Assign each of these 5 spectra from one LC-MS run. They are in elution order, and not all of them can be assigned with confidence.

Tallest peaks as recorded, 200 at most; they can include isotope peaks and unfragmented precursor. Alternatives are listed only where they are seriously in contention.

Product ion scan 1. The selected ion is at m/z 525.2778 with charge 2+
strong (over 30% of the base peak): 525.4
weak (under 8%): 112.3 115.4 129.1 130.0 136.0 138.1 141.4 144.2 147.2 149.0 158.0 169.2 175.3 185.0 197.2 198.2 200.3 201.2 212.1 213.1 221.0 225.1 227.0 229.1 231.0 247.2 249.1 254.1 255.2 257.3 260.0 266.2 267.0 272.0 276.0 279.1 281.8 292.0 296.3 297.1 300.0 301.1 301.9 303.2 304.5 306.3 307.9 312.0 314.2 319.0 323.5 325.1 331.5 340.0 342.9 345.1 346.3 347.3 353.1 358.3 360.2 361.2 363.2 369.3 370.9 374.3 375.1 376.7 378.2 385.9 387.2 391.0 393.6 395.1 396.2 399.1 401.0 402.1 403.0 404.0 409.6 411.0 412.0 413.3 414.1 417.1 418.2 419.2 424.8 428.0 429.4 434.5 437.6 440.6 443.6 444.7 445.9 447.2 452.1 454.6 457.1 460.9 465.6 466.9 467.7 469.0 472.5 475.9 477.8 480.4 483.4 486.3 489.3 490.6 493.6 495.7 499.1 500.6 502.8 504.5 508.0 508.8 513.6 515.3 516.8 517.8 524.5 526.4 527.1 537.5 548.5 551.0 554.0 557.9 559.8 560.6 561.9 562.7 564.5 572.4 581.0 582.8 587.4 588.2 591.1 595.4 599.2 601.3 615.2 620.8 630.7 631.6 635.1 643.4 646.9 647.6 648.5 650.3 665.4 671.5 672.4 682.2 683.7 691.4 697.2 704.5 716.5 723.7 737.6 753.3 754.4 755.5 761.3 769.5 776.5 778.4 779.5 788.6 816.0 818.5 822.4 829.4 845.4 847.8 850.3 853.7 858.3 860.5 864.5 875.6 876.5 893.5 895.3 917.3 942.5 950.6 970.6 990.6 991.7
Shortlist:
* RDIYVGGGGR, probability 0.85
* none of these, probability 0.15
Formula: C44H72N16O14; Error: -0.3 ppm; Precursor neutral mass: 1048.541 Da
Fragment matches: y1 (175.3) | b2-H2O (254.1) | b2-NH3 (255.2) | b5 (647.6) | y7 (665.4) | b6 (704.5) | y8 (778.4) | y8 isotope (779.5) | b8 (818.5) | b9 (875.6) | y9 (893.5)

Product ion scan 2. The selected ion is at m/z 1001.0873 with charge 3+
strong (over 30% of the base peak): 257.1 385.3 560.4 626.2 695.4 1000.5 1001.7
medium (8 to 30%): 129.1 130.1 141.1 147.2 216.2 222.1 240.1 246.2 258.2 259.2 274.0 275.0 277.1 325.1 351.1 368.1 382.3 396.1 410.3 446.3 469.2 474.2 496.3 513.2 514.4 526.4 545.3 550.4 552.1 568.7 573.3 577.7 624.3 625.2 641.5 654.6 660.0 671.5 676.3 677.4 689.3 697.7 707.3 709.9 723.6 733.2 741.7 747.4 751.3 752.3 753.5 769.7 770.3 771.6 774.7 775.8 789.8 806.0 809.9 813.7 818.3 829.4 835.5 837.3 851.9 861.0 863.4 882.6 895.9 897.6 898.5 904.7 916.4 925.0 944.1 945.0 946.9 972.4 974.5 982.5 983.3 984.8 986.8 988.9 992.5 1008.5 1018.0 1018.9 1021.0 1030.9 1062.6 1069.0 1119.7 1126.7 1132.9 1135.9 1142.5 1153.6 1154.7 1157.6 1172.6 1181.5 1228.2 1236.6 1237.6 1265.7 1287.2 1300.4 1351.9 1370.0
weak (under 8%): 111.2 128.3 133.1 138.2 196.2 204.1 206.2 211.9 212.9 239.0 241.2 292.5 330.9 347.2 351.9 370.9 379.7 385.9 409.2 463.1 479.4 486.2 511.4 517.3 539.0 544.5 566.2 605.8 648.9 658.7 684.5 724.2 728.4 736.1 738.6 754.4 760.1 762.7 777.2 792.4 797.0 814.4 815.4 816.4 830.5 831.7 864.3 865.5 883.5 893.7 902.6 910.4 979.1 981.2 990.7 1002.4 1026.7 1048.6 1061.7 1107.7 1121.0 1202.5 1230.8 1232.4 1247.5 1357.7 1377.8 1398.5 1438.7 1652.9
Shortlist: unassigned
Precursor neutral mass: 3000.240 Da

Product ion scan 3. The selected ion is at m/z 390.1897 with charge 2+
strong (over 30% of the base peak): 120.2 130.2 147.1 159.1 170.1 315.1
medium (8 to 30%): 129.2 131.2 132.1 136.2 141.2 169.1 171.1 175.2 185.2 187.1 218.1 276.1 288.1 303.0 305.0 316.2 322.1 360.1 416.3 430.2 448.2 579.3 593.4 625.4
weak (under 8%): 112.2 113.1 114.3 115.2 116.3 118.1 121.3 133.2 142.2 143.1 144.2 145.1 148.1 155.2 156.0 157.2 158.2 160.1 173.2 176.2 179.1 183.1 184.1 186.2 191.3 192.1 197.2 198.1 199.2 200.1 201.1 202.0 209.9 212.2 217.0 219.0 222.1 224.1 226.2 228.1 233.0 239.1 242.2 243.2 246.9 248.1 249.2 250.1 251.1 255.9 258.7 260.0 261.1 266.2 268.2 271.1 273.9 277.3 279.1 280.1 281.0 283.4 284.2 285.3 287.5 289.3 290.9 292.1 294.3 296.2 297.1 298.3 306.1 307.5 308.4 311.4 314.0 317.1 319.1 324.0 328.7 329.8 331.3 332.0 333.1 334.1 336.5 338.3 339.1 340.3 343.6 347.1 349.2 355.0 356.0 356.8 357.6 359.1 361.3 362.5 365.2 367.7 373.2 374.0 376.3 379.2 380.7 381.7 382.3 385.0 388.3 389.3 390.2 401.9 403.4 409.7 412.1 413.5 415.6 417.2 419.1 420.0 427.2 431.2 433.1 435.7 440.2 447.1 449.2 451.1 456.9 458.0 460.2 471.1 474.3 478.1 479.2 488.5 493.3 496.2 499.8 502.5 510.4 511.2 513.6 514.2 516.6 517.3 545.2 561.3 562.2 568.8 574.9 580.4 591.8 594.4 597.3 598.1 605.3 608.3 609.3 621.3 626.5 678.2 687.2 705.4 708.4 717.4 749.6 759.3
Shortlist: unknown
Precursor neutral mass: 778.365 Da

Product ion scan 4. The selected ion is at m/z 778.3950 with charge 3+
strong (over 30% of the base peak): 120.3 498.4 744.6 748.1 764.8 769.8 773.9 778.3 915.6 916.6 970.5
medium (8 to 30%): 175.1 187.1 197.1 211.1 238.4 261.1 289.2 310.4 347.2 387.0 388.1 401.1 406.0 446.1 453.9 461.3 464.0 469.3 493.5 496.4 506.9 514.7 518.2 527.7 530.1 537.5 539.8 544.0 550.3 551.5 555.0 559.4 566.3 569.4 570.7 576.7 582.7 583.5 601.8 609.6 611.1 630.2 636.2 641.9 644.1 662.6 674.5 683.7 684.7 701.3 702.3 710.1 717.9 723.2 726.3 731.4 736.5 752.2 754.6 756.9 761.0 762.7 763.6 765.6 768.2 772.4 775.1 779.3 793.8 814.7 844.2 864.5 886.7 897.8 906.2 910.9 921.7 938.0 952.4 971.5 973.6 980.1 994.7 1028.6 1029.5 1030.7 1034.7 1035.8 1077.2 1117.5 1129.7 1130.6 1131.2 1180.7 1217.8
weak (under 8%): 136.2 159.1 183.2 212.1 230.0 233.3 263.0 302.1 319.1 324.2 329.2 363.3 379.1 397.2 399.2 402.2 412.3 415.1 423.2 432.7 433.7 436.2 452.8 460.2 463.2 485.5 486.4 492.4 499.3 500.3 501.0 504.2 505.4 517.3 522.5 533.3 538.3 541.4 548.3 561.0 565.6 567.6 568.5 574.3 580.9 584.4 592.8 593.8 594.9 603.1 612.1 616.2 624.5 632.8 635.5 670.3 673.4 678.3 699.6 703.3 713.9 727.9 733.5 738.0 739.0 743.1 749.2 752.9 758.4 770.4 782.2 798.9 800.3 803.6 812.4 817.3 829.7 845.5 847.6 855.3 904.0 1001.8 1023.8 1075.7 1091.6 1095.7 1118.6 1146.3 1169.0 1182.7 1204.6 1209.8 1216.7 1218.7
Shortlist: none found
Precursor neutral mass: 2332.163 Da

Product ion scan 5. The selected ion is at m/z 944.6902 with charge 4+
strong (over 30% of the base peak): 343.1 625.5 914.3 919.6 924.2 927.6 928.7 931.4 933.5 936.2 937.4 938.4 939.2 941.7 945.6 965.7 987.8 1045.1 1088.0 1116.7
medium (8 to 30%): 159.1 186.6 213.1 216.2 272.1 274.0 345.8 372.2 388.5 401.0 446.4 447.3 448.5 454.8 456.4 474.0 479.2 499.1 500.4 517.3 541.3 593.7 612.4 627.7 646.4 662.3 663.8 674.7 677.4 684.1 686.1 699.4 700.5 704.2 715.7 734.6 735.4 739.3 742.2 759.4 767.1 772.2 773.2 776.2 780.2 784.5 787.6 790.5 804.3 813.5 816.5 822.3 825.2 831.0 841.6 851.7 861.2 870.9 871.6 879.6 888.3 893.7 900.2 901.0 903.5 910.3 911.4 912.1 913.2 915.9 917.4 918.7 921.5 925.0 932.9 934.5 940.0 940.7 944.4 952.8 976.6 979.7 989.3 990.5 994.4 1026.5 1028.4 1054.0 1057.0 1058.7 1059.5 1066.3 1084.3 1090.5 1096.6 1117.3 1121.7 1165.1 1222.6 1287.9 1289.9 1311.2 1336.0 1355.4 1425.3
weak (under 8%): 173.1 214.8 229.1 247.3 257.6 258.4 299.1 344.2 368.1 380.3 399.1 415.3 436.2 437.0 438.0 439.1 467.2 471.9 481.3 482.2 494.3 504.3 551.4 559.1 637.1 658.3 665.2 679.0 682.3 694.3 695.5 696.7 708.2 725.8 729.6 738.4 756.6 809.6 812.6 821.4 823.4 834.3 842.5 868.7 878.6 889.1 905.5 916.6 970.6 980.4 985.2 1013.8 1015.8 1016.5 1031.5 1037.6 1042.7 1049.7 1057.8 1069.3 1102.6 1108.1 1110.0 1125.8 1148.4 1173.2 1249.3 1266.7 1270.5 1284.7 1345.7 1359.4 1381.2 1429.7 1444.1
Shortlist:
* DAGTENEIWWDNNGSITPDQFATLLDDFRAHAR, probability 0.60
* none of these, probability 0.40
Precursor neutral mass: 3774.732 Da
Fragment matches: immonium W (159.1) | a3 (216.2) | b5 (474.0) | y16³⁺ (625.5) | y16²⁺ (937.4) | y17²⁺ (987.8) | b9 (1016.5) | b19²⁺ (1058.7) | y19²⁺ (1088.0) | y21²⁺ (1173.2) | y23²⁺ (1287.9)

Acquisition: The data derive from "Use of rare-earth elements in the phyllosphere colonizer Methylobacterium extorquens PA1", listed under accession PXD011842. Biological source: Methylorubrum extorquens PA1. Experimental condition: strain: PA1; material: bacterial cells; setting: in planta (Arabidopsis thaliana phyllosphere). Proteins were proteolysed with trypsin. Spectra were recorded on Orbitrap Fusion using HCD fragmentation. Low-resolution MS/MS; allow 0.5 m/z on fragment masses.